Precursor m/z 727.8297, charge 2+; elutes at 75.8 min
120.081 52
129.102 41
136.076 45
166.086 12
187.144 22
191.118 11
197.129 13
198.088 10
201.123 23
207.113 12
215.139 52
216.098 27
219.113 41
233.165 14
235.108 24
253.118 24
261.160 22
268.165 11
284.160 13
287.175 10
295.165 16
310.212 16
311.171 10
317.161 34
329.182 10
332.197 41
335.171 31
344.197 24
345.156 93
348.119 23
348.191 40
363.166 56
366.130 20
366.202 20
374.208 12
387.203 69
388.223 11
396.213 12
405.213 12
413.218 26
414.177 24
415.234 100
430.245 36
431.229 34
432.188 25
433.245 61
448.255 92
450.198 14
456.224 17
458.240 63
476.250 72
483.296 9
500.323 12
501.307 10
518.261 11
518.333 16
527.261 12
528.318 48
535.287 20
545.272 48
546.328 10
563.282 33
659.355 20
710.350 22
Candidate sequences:
- DSYMVDYFKSIS	tentative, 60%
Matched peaks: 545.27: y(9)++ | 366.13: b(3) +DSY | 201.12: y(2)-H2O | 348.12: b(3)-H2O | 120.08: immonium F | 136.08: immonium Y

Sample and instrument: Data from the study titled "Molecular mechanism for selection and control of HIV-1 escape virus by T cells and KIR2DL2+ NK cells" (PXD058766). Organisms in this study: Homo sapiens and Human immunodeficiency virus 1. Conditions of this sample: strain: CD4.221-C*12:02; material: B lymphoblastoid cells; treatment: HIV-1 NL4-3 PolV472A infection; genotype: virus Pol V472A mutant; time: 3 days post infection; extract: HLA class I peptides (W6/32 immunoprecipitation); fraction: even fraction pool. No digest: the peptides were measured without adding a protease. These spectra were measured on Q Exactive HF.